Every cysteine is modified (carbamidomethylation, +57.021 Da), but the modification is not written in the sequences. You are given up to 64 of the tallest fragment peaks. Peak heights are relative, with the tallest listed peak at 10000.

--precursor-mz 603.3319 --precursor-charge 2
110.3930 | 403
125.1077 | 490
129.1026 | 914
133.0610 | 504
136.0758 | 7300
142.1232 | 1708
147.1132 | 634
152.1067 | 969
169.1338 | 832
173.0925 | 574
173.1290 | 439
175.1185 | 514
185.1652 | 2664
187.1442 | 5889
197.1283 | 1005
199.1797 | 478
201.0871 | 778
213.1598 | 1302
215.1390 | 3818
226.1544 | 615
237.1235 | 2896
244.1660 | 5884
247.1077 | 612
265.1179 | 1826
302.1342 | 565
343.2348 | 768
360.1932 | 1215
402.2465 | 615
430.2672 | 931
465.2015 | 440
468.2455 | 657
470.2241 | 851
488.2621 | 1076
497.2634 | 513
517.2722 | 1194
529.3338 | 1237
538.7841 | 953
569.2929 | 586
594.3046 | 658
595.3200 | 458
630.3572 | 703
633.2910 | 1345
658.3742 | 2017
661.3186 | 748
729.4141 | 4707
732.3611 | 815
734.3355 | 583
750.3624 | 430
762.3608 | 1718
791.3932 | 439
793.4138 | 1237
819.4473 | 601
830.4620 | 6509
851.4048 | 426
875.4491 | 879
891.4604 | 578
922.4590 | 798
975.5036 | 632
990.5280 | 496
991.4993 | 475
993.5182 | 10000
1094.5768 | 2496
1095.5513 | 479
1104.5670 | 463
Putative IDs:
- IVAEYLN(deam)GAVR | highly likely
PTMs: deamidation on N7; Formula: C54H88N14O17; Mass error: +3.4 ppm; Bonds covered: 7 of 10; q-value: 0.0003; From protein: Large ribosomal subunit protein mL43 (Mrpl43, Q99N89); Position in protein: 75-85; Order not shown by the fragments: I1-V2, G8-V10
Explained peaks: 175.1185 is y1 | 402.2465 is y4 | 517.2722 is y5 | 630.3572 is y6 | 793.4138 is y7 | 922.4590 is y8 | 213.1598 is b2 | 975.5036 is y9-H2O | 185.1652 is a2 | 136.0758 is Imm-Y

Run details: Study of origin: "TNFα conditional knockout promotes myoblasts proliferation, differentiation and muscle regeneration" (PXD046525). Origin (species): Mus musculus. Recorded for this sample: material: primary myoblasts; genotype: floxed control (Tnf flox); time: 2 days differentiation; extract: cytoplasmic protein fraction. The proteins underwent trypsin digestion. These are HCD spectra acquired on Orbitrap Exploris 480.